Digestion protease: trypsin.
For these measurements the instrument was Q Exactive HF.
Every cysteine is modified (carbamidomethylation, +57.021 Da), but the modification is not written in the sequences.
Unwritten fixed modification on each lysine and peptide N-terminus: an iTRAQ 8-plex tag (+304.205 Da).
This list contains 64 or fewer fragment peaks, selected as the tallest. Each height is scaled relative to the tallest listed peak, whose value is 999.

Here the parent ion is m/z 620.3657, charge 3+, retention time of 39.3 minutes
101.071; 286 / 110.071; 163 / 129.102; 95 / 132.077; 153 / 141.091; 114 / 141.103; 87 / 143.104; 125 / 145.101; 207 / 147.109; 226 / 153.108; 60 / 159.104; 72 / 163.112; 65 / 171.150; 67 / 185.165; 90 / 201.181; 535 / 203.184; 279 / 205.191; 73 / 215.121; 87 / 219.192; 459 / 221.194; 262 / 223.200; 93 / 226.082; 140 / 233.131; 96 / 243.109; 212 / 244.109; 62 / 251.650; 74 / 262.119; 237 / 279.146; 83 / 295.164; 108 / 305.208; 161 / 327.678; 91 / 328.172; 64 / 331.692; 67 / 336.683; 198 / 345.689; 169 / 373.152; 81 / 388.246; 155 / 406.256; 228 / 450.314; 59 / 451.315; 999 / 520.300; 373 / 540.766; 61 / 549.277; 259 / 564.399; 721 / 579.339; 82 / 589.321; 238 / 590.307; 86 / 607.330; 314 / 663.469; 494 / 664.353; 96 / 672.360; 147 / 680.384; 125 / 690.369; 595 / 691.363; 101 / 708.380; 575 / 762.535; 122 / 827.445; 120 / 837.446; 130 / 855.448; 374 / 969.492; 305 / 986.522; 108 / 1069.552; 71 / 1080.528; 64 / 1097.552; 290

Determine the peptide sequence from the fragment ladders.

Precursor m/z = 620.3657, charge = 3+, neutral mass = 1858.075 Da.

y series, read from the C-terminus, beginning at water plus a proton (19.018):
y1 451.315: +432.297 = K(+304.21)
y2 564.399: +113.084 = L/I
y3 663.469: +99.070 = V
y4 762.535: +99.066 = V
From the final y ion to the full peptide (MH+): 1096.55 = residues left unassigned

The b series goes from the N-terminus, and its starting value is a proton (1.007):
b1 406.256: +405.249 = T with the terminal +304.21
b2 520.300: +114.044 = N
b3 607.330: +87.030 = S
b4 708.380: +101.050 = T
b5 855.448: +147.068 = F
b6 969.492: +114.044 = N
b7 1097.552: +128.060 = Q

TNSTFNQVVLK is the matched peptide, and its calculated mass is 1858.077 Da. Telling L from I takes more than these masses.

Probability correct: 99%
Ions assigned: 451.315 (y1 +K) | 564.399 (y2 +L) | 663.469 (y3 +V) | 762.535 (y4 +V) | 406.256 (b1 +T) | 520.300 (b2 +N) | 607.330 (b3 +S) | 708.380 (b4 +T) | 855.448 (b5 +F) | 969.492 (b6 +N) | 1097.552 (b7 +Q) | 589.321 (b3-H2O) | 590.307 (b3-NH3) | 690.369 (b4-H2O) | 837.446 (b5-H2O) | 1080.528 (b7-NH3) | 579.339 (a3) | 680.384 (a4) | 1069.552 (a7) | 243.109 (int(NQ)) | 262.119 (int(FN)) | 101.071 (imm Q) | 305.208 (whole tag)